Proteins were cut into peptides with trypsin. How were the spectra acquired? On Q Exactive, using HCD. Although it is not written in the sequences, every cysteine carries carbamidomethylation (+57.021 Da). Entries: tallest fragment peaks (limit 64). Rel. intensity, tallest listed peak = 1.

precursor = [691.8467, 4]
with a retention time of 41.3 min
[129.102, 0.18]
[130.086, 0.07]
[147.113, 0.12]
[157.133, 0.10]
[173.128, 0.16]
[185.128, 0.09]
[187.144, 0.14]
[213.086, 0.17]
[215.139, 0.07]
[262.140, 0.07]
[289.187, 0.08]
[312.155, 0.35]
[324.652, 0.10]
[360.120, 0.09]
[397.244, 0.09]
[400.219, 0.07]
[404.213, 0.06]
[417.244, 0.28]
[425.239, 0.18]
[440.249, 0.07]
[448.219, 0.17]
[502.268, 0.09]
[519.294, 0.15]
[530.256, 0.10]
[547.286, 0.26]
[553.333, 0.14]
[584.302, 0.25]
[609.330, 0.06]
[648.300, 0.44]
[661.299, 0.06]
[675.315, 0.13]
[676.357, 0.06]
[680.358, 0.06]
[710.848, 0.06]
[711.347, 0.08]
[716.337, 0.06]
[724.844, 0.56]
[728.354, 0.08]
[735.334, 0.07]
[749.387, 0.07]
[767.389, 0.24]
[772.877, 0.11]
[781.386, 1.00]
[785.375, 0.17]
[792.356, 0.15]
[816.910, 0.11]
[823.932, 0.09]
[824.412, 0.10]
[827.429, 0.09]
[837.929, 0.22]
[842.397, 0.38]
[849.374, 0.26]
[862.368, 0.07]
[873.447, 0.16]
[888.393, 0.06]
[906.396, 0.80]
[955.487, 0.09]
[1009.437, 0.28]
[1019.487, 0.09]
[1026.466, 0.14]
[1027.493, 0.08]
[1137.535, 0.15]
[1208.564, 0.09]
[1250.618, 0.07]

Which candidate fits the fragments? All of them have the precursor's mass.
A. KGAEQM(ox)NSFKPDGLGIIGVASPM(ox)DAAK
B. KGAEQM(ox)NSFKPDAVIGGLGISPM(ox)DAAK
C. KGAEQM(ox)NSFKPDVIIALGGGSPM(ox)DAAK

C

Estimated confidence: 0.99
Annotation: 781.386 [b14(2+)], 906.396 [y10], 724.844 [b13(2+)], 648.300 [y6], 842.397 [y10-64], 312.155 [internal PDV], 1009.437 [b9], 849.374 [y9], 584.302 [y6-64], 837.929 [b15(2+)], 425.239 [internal PDVI], 129.102 [y1-18], 785.375 [y9-64], 213.086 [internal PD], 873.447 [b16(2+)], 792.356 [y8], 1137.535 [b10], 675.315 [b12(2+)], 147.113 [y1], 772.877 [b14-17(2+)], 157.133 [internal IA-28], 324.652 [y6(2+)], 1019.487 [y11], 185.128 [internal IA], 360.120 [internal PM(ox)D], 955.487 [y11-64], 289.187 [y3], 728.354 [y8-64], 440.249 [internal KPDV], 130.086 [y1-17], 862.368 [b8], 735.334 [y7], 716.337 [b13-17(2+)], 404.213 [y4], 661.299 [b6], 888.393 [y10-18]